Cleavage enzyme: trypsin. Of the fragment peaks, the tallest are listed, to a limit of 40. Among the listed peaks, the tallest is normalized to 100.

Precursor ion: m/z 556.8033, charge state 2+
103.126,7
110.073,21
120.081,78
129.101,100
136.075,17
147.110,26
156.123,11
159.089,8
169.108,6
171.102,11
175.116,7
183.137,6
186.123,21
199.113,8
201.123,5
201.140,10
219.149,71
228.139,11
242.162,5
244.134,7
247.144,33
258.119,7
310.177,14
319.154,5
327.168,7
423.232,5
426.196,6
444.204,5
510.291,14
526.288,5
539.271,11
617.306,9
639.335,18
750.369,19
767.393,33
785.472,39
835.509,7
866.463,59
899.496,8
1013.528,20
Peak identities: {"y1 +K": 147.110, "y2 +Y": 310.177, "y4 +SI": 510.291, "y5 +E": 639.335, "y6 +Q": 767.393, "y7 +V": 866.463, "y8 +F": 1013.528, "b2 +VF": 247.144, "y1-H2O": 129.101, "y6-NH3": 750.369, "a2": 219.149, "int. SI": 201.123, "imm(F)": 120.081, "imm(Y)": 136.075}
Hits:
#1 VFVQESIYK, probability 0.99
Modified residues: none
Chemical formula: C53H81N11O15
Calculated mass: 1111.5914 Da
Explained intensity: 67%
Backbone bonds with an ion: 7 of 8
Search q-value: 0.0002
Order not fixed by the main ion series: S6-I7